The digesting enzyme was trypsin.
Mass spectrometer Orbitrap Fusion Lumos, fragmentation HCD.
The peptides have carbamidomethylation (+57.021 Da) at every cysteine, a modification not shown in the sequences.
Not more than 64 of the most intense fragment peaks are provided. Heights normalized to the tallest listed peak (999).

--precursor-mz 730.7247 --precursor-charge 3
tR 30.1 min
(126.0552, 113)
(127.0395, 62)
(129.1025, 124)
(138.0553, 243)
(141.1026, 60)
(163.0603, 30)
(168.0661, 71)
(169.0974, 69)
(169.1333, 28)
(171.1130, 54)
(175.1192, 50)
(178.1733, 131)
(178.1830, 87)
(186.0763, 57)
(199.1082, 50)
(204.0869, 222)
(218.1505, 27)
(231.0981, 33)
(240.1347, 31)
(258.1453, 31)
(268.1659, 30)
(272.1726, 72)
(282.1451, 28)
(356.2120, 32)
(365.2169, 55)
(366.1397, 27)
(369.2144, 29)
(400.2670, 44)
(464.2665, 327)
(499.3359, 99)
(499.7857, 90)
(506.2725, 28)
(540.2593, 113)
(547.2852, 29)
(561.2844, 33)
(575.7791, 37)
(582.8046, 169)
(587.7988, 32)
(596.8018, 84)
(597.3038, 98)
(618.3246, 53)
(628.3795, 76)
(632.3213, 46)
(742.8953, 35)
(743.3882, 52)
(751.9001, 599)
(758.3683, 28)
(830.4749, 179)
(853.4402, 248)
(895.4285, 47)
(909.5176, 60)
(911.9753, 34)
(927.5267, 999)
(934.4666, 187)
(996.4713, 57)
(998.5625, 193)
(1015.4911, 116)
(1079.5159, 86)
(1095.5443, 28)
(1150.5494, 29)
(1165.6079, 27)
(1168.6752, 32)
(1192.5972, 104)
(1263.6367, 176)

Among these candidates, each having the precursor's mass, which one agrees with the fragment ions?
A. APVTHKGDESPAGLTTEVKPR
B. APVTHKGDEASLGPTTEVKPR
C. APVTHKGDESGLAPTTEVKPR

The answer is APVTHKGDESGLAPTTEVKPR, option C. The counts of b and y ions that match are 12 for A, 15 for B and 22 for C.

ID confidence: firm, 99%
Annotation: {"y1": 175.1192, "y2": 272.1726, "y3": 400.2670, "y4": 499.3359, "y5": 628.3795, "y6++": 365.2169, "y7": 830.4749, "y8": 927.5267, "y8++": 464.2665, "y9": 998.5625, "y9++": 499.7857, "y11": 1168.6752, "b2": 169.0974, "b3": 268.1659, "b4": 369.2144, "b5": 506.2725, "b11": 1079.5159, "b11++": 540.2593, "b12": 1192.5972, "b12++": 596.8018, "b13": 1263.6367, "b13++": 632.3213, "y6-H2O++": 356.2120, "y8-H2O": 909.5176, "b12-H2O++": 587.7988, "a2": 141.1026, "GL internal": 171.1130, "PT internal": 199.1082, "TE internal": 231.0981, "SGL-H2O internal": 240.1347, "SGL internal": 258.1453, "b12++ isotope": 597.3038}